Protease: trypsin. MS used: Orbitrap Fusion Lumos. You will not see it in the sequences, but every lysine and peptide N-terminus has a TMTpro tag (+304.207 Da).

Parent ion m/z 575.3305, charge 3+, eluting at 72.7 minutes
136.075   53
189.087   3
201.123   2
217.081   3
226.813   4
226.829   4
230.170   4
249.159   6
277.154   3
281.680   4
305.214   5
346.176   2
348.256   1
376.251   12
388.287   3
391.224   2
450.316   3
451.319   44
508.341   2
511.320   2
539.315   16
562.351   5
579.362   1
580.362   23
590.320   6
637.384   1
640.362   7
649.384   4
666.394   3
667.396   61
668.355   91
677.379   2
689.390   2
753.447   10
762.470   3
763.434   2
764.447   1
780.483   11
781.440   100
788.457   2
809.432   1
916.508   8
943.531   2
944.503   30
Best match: AYELYLSEK (99%)
Formula: C68[13C]14H128N12[15N]4O23 | Cleavages seen: 8 of 8 | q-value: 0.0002 | Precursor neutral mass: 1722.970 Da | Order taken from the database: none
Fragment annotation: 451.319: y1; 580.362: y2; 667.396: y3; 780.483: y4; 376.251: b1; 539.315: b2; 668.355: b3; 781.440: b4; 944.503: b5; 562.351: y2-H2O; 281.680: y2-H2O^2; 649.384: y3-H2O; 762.470: y4-H2O; 763.434: b4-H2O; 348.256: a1; 511.320: a2; 640.362: a3; 753.447: a4; 916.508: a5; 189.087: int. SE-CO; 201.123: int. LS; 217.081: int. SE; 249.159: int. LY-CO; 277.154: int. LY; 136.075: immonium Y; 305.214: tag ion